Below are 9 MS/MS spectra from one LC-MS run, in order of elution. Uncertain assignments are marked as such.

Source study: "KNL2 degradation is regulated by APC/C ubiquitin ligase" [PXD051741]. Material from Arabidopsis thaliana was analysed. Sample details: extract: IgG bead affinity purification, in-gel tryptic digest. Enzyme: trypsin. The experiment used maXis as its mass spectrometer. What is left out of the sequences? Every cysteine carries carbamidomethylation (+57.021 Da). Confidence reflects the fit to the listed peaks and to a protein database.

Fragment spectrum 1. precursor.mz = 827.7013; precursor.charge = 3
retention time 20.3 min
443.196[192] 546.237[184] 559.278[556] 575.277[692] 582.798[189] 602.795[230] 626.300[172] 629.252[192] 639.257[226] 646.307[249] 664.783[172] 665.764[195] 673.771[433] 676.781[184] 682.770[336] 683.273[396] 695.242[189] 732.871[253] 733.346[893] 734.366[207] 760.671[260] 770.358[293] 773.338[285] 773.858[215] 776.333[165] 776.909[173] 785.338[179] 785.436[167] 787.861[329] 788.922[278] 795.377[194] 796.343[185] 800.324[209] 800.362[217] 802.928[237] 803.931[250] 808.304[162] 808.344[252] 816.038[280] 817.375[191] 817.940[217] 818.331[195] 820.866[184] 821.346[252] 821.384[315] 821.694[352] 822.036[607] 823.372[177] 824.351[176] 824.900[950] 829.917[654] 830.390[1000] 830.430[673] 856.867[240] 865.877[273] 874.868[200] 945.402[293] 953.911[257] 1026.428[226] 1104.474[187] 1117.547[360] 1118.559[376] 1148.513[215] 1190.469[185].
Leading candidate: GEGGAAADHHSEASSPSSLSAGAGN(deam)GAK
Confidence in the match: 0.80
Next best: nothing close
Ion assignments: 575.277 -> y7 | 646.307 -> y8 | 733.346 -> y9 | 1117.547 -> y13 | 559.278 -> y13 2+ | 602.795 -> y14 2+ | 443.196 -> b6 | 629.252 -> b8 | 1190.469 -> b13 | 639.257 -> b14 2+ | 682.770 -> b15 2+ | 818.331 -> b18 2+ | 874.868 -> b19 2+ | 953.911 -> b21 2+ | 673.771 -> b15-H2O 2+ | 865.877 -> b19-H2O 2+ | 821.694 -> p-H2O 3+ | 822.036 -> p-NH3 3+ | 683.273 -> b15 2+ iso1 | 1118.559 -> y13 iso1

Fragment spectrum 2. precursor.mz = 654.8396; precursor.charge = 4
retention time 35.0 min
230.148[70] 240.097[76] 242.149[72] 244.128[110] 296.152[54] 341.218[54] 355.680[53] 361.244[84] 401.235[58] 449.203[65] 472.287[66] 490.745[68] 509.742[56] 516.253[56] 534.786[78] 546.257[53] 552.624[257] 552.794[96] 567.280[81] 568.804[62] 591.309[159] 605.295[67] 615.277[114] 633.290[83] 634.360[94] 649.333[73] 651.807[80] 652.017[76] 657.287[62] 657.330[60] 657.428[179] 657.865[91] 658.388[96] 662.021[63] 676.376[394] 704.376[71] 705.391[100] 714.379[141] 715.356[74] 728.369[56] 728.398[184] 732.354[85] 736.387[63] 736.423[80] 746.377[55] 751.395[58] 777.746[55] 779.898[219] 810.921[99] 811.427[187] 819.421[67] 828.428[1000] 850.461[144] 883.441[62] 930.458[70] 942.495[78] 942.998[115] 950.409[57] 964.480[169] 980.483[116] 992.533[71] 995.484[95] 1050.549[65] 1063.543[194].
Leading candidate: SPTM(ox)SLVTKPSGQRPLEN(deam)GFVTPR
Confidence in the match: 0.85
Next best: nothing close
Ion assignments: 472.287 -> y4 | 676.376 -> y6 | 736.387 -> y13 2+ | 779.898 -> y14 2+ | 828.428 -> y15 2+ | 552.624 -> y15 3+ | 942.998 -> y17 2+ | 992.533 -> y18 2+ | 662.021 -> y18 3+ | 777.746 -> y21 3+ | 811.427 -> y22 3+ | 633.290 -> b6 | 732.354 -> b7 | 819.421 -> y15-H2O 2+ | 615.277 -> b6-H2O | 657.330 -> b13-NH3 2+ | 605.295 -> a6 | 230.148 -> internal TK | 449.203 -> internal TM(ox)SL | 546.257 -> internal PTM(ox)SL

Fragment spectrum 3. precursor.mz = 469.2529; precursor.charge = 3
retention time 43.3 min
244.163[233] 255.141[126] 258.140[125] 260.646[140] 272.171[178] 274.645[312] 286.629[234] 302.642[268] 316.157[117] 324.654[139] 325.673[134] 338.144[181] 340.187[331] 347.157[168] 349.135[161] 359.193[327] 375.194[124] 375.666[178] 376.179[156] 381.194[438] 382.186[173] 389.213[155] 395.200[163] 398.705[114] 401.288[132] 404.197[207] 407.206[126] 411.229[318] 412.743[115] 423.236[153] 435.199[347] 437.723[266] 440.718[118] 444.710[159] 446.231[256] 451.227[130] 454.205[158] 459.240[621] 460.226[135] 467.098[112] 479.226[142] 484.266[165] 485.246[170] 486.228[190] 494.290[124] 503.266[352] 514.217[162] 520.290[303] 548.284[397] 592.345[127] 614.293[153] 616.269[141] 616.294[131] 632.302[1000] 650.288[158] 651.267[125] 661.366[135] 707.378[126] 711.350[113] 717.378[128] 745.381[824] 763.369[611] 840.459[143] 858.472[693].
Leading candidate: (+26)-IAEAHLLEQAER
Confidence in the match: 0.90
Next best: nothing close
Ion assignments: 375.194 -> y3 | 503.266 -> y4 | 632.302 -> y5 | 745.381 -> y6 | 858.472 -> y7 | 340.187 -> b3 | 411.229 -> b4 | 548.284 -> b5 | 274.645 -> b5 2+ | 661.366 -> b6 | 485.246 -> y4-H2O | 486.228 -> y4-NH3 | 614.293 -> y5-H2O | 840.459 -> y7-H2O | 520.290 -> a5 | 338.144 -> internal EAH

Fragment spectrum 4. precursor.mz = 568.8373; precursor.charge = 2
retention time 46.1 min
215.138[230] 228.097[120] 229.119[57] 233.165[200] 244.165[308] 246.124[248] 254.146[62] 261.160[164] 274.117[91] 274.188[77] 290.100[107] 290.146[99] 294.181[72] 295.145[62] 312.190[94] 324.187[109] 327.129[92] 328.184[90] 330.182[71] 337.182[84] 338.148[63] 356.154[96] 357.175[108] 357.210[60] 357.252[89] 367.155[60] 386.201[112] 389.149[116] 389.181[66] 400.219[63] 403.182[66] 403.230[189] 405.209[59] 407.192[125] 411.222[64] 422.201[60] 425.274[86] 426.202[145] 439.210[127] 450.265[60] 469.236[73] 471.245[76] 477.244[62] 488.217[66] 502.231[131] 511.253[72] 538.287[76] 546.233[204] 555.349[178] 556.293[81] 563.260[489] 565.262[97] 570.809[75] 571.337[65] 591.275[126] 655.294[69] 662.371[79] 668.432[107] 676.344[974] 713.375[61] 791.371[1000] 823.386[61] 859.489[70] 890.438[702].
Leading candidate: (ac)-ANQILPTIPK
Confidence in the match: 0.35
Next best: nothing close
Ion assignments: 244.165 -> y2 | 357.252 -> y3 | 555.349 -> y5 | 668.432 -> y6 | 228.097 -> b2 | 356.154 -> b3 | 469.236 -> b4 | 338.148 -> b3-H2O

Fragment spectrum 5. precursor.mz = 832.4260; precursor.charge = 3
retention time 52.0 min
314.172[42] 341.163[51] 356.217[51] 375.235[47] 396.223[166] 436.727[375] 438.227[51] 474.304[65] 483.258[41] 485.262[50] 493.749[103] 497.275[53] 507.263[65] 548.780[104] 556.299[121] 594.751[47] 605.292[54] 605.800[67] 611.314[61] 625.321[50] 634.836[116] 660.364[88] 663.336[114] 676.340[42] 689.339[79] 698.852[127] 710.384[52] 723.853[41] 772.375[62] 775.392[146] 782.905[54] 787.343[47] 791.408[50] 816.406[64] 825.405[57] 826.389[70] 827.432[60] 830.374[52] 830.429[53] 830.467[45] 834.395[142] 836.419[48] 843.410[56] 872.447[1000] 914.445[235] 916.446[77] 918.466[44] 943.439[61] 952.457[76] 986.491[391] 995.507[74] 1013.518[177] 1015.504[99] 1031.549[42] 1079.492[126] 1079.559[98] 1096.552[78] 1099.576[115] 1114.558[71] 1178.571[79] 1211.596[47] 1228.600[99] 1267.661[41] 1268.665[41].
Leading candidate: LLEEASEAAVTNPALNPN(deam)GEVVTR
Confidence in the match: 0.98
Next best: nothing close
Ion assignments: 375.235 -> y3 | 474.304 -> y4 | 660.364 -> y6 | 775.392 -> y7 | 872.447 -> y8 | 436.727 -> y8 2+ | 986.491 -> y9 | 493.749 -> y9 2+ | 1099.576 -> y10 | 1267.661 -> y12 | 791.408 -> y15 2+ | 356.217 -> b3 | 485.262 -> b4 | 556.299 -> b5 | 772.375 -> b7 | 843.410 -> b8 | 914.445 -> b9 | 1013.518 -> b10 | 1114.558 -> b11 | 1228.600 -> b12 | 782.905 -> y15-NH3 2+ | 918.466 -> y18-NH3 2+ | 625.321 -> b6-H2O | 825.405 -> b8-H2O | 995.507 -> b10-H2O | 1096.552 -> b11-H2O | 1211.596 -> b12-NH3 | 396.223 -> internal NPAL | 1268.665 -> y12 iso1

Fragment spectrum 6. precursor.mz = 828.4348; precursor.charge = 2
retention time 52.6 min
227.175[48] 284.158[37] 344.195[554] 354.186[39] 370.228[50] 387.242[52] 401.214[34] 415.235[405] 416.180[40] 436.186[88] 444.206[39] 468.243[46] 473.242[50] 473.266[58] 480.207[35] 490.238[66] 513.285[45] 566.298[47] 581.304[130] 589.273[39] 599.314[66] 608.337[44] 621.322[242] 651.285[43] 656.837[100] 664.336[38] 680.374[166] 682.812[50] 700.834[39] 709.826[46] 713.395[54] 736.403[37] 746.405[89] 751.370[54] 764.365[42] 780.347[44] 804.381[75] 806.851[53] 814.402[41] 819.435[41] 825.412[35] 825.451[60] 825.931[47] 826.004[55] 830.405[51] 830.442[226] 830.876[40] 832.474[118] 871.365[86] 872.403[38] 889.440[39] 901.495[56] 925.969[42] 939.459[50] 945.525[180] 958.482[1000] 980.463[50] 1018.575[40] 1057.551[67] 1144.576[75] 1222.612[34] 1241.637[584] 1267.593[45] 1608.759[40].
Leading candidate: (+26)-LGFAPSVPDSPVSAGTK
Confidence in the match: 0.40
Next best: nothing close
Ion assignments: 746.405 -> y8 | 958.482 -> y10 | 1057.551 -> y11 | 1144.576 -> y12 | 1241.637 -> y13 | 621.322 -> y13 2+ | 656.837 -> y14 2+ | 344.195 -> b3 | 415.235 -> b4 | 599.314 -> b6 | 581.304 -> b6-H2O | 680.374 -> b7-H2O | 387.242 -> a4 | 819.435 -> p-H2O 2+ | 284.158 -> internal PSV

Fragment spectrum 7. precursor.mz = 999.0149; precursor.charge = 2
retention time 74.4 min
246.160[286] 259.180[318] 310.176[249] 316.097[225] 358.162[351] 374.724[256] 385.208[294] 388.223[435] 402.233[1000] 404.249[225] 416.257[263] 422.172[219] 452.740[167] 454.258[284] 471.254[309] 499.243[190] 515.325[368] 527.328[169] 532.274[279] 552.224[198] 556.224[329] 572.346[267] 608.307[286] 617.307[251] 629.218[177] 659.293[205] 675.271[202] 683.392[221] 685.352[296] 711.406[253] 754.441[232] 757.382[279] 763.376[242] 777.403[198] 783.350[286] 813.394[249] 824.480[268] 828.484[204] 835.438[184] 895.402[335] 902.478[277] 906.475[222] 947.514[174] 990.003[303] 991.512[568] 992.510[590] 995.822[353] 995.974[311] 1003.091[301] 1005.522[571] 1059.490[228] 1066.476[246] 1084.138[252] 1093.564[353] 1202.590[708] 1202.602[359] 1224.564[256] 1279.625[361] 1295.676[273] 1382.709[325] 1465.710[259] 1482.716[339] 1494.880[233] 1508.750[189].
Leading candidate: (+26)-IFTTQSSLTSADFGLPGTK
Confidence in the match: 0.40
Next best: nothing close
Ion assignments: 402.233 -> y4 | 515.325 -> y5 | 572.346 -> y6 | 992.510 -> y10 | 1093.564 -> y11 | 1508.750 -> y15 | 388.223 -> b3 | 1005.522 -> b9 | 1482.716 -> b14 | 385.208 -> y4-NH3 | 471.254 -> b4-H2O | 1465.710 -> b14-NH3 | 259.180 -> a2 | 990.003 -> p-H2O 2+

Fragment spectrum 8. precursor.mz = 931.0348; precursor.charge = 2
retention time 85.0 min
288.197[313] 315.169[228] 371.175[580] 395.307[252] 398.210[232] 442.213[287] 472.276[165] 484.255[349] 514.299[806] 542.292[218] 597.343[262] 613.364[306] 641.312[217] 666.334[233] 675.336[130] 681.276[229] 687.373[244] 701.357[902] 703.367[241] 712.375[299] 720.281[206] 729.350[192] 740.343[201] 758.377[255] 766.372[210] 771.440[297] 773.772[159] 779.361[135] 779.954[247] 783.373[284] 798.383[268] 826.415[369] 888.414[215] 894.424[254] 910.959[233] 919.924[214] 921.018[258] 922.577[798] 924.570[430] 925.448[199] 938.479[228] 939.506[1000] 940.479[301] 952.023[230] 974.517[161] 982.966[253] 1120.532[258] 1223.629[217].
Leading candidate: (+26)-VNMILDNLPLVVPIER
Confidence in the match: 0.90
Next best: nothing close
Ion assignments: 514.299 -> y4 | 613.364 -> y5 | 922.577 -> y8 | 371.175 -> b3 | 484.255 -> b4 | 597.343 -> b5 | 712.375 -> b6 | 826.415 -> b7 | 939.506 -> b8

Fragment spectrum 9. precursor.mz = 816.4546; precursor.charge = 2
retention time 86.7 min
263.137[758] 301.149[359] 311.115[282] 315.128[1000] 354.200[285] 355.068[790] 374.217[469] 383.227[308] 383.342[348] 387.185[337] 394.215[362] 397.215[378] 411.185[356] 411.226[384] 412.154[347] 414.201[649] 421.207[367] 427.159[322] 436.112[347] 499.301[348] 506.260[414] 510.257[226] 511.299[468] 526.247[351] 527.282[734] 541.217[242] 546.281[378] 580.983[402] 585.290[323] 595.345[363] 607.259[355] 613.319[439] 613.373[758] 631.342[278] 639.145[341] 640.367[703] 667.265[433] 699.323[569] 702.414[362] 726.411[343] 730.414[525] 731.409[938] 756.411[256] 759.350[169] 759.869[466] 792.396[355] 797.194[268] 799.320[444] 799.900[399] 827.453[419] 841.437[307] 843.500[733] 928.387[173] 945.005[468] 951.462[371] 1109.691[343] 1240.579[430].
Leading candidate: NEAVLLPIYGSLVPF
Confidence in the match: 0.75
Next best: nothing close
Ion assignments: 263.137 -> y2 | 315.128 -> b3 | 414.201 -> b4 | 527.282 -> b5 | 640.367 -> b6 | 510.257 -> b5-NH3